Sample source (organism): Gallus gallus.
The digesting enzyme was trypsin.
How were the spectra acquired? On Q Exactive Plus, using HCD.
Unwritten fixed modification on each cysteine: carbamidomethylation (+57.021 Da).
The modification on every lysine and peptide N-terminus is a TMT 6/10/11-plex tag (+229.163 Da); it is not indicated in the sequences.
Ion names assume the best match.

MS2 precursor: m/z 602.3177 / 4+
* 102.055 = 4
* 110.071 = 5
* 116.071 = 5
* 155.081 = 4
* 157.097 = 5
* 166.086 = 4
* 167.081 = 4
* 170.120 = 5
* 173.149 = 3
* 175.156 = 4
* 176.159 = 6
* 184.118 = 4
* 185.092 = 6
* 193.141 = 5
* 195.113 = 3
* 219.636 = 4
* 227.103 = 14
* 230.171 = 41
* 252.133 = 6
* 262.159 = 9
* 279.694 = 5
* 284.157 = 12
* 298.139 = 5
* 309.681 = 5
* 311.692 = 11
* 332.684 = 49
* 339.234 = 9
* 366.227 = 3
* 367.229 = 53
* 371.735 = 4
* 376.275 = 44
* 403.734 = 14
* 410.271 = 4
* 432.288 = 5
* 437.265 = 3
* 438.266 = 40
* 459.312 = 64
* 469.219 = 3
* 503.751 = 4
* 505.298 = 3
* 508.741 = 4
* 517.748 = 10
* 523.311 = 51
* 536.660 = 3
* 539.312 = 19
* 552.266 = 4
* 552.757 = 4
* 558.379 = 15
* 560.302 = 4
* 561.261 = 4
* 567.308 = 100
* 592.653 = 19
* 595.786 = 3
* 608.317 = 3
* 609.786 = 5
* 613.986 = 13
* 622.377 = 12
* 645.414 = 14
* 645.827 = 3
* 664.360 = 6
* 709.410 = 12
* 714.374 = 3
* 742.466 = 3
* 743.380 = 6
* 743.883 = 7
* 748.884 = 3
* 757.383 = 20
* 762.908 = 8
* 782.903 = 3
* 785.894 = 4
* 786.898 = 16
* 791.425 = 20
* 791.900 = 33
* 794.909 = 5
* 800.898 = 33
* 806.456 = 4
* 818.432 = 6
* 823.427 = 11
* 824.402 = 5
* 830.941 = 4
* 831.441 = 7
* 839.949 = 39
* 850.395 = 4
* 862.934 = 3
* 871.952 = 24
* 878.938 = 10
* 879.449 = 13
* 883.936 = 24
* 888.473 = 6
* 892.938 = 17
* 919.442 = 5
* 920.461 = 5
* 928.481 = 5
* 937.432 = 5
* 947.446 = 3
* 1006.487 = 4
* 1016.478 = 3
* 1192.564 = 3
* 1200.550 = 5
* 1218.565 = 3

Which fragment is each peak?
376.275: y1, 523.311: y2, 262.159: y2^2, 622.377: y3, 311.692: y3^2, 709.410: y4, 806.456: y5, 403.734: y5^2, 794.909: y12^2, 823.427: y13^2, 871.952: y14^2, 613.986: y15^3, 367.229: b1, 184.118: b1^2, 438.266: b2, 219.636: b2^2, 567.308: b3, 284.157: b3^2, 664.360: b4, 332.684: b4^2, 818.432: b6, 757.383: b12^2, 800.898: b13^2, 892.938: b15^2, 459.312: y2-CH4SO, 505.298: y2-H2O, 558.379: y3-CH4SO, 279.694: y3-CH4SO^2, 645.414: y4-CH4SO, 742.466: y5-CH4SO, 371.735: y5-CH4SO^2, 762.908: y12-CH4SO^2, 791.425: y13-CH4SO^2, 839.949: y14-CH4SO^2, 791.900: b13-H2O^2, 883.936: b15-H2O^2, 339.234: a1, 410.271: a2, 539.312: a3, 155.081: int(PG), 157.097: int(PS-CO), 167.081: int(PS-H2O), 185.092: int(PS), 195.113: int(PP), 227.103: int(EP), 252.133: int(PPG), 298.139: int(AEP), 102.055: Imm-E, 110.071: Imm-H, 230.171: intact tag

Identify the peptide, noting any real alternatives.
HAEPPGPERPSESPSVM(+15.99)K
How sure: 99%

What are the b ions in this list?
b1, b2, b3, b4, b6, b12, b13 and b15.

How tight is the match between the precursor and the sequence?
The theoretical value, m/z 602.3176, yields a relative error of +0.1 ppm.

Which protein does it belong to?
Stromal interaction molecule 1 (STIM1, A0A8V0XCW6), residues 663 to 680; the same sequence is also encoded elsewhere (other genes: 1).

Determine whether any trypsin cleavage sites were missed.
No missed sites.